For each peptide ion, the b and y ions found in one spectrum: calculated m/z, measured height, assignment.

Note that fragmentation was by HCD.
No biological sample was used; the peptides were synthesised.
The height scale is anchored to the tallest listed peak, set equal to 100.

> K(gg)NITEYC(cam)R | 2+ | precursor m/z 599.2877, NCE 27
<pre>
175.119 (rel. int. 8) [y(1)+]
335.150 (rel. int. 11) [y(2)+]
357.188 (rel. int. 16) [b(2)+]
470.272 (rel. int. 34) [b(3)+]
498.213 (rel. int. 28) [y(3)+]
627.255 (rel. int. 28) [y(4)+]
700.362 (rel. int. 8) [b(5)+]
728.303 (rel. int. 100) [y(5)+]
841.387 (rel. int. 78) [y(6)+]
863.426 (rel. int. 3) [b(6)+]
955.430 (rel. int. 39) [y(7)+]
1023.456 (rel. int. 4) [b(7)+]
</pre>

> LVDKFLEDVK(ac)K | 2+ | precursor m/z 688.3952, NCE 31
<pre>
147.113 (rel. int. 22) [y(1)+]
213.160 (rel. int. 22) [b(2)+]
317.218 (rel. int. 57) [y(2)+]
328.187 (rel. int. 18) [b(3)+]
416.287 (rel. int. 27) [y(3)+]
456.282 (rel. int. 10) [b(4)+]
524.805 (rel. int. 27) [y(8)++]
531.314 (rel. int. 26) [y(4)+]
582.319 (rel. int. 52) [y(9)++]
603.350 (rel. int. 27) [b(5)+]
631.853 (rel. int. 22) [y(10)++]
660.356 (rel. int. 38) [y(5)+]
716.434 (rel. int. 14) [b(6)+]
773.440 (rel. int. 58) [y(6)+]
845.477 (rel. int. 9) [b(7)+]
920.509 (rel. int. 100) [y(7)+]
960.504 (rel. int. 15) [b(8)+]
1048.604 (rel. int. 19) [y(8)+]
1059.572 (rel. int. 16) [b(9)+]
1163.631 (rel. int. 53) [y(9)+]
1229.678 (rel. int. 7) [b(10)+]
1262.699 (rel. int. 3) [y(10)+]
</pre>

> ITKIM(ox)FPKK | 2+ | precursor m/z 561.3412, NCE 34
<pre>
147.113 (rel. int. 50) [y(1)+]
215.139 (rel. int. 26) [b(2)+]
275.208 (rel. int. 17) [y(2)+]
343.234 (rel. int. 16) [b(3)+]
372.261 (rel. int. 61) [y(3)+]
454.275 (rel. int. 61) [y(7)++]
456.318 (rel. int. 14) [b(4)+]
504.799 (rel. int. 95) [y(8)++]
519.329 (rel. int. 32) [y(4)+]
603.353 (rel. int. 10) [b(5)+]
666.364 (rel. int. 53) [y(5)+]
750.422 (rel. int. 9) [b(6)+]
779.448 (rel. int. 100) [y(6)+]
907.543 (rel. int. 70) [y(7)+]
1008.591 (rel. int. 45) [y(8)+]
</pre>

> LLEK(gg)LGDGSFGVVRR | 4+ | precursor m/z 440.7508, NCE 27
<pre>
175.119 (rel. int. 3) [y(1)+]
227.175 (rel. int. 14) [b(2)+]
293.693 (rel. int. 2) [y(5)++]
299.682 (rel. int. 2) [b(4)++]
356.218 (rel. int. 4) [b(3)+]
367.227 (rel. int. 6) [y(6)++]
410.743 (rel. int. 4) [y(7)++]
439.254 (rel. int. 51) [y(8)++]
468.928 (rel. int. 7) [y(12)+++]
496.767 (rel. int. 24) [y(9)++]
511.943 (rel. int. 11) [y(13)+++]
525.278 (rel. int. 100) [y(10)++]
549.637 (rel. int. 19) [y(14)+++]
581.820 (rel. int. 42) [y(11)++]
598.356 (rel. int. 5) [b(4)+]
702.889 (rel. int. 9) [y(12)++]
767.410 (rel. int. 3) [y(13)++]
</pre>

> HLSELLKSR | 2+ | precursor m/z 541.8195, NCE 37
<pre>
175.119 (rel. int. 17) [y(1)+]
251.150 (rel. int. 56) [b(2)+]
262.151 (rel. int. 5) [y(2)+]
338.182 (rel. int. 2) [b(3)+]
390.246 (rel. int. 4) [y(3)+]
416.748 (rel. int. 2) [y(7)++]
467.225 (rel. int. 3) [b(4)+]
473.290 (rel. int. 2) [y(8)++]
503.330 (rel. int. 6) [y(4)+]
580.309 (rel. int. 2) [b(5)+]
616.414 (rel. int. 14) [y(5)+]
693.393 (rel. int. 2) [b(6)+]
745.457 (rel. int. 10) [y(6)+]
832.489 (rel. int. 100) [y(7)+]
945.573 (rel. int. 41) [y(8)+]
</pre>